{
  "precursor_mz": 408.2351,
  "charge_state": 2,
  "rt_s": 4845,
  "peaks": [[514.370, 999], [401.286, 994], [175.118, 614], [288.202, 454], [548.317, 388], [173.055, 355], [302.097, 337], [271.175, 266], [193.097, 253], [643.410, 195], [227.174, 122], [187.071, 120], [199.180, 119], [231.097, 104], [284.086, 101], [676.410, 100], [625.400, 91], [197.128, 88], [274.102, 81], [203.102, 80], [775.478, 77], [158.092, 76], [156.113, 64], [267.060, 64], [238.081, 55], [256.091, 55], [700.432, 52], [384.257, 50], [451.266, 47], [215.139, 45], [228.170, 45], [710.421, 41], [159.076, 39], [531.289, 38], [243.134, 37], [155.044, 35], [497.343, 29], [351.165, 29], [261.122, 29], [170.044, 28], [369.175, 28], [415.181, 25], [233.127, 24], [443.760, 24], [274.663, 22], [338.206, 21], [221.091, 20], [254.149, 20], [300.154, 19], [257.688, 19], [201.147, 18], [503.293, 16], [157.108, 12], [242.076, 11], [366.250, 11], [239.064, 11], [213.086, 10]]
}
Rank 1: unknown

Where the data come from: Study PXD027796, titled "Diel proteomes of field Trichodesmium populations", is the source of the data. Hand-picked colonies rinsed in filtered seawater, collected on 0.2 µm filters and flash frozen; SDS protein extraction, tube-gel trypsin digestion; 4 h C18 nanoLC gradient on a Q Exactive HF, MS1 m/z 380-1280, data-dependent acquisition. The sample: organism: Trichodesmium; material: colonies of mixed morphology; setting: open ocean surface, subtropical Atlantic; extract: SDS protein extract, tryptic digest. The digesting enzyme was trypsin. Instrument = Q Exactive HF.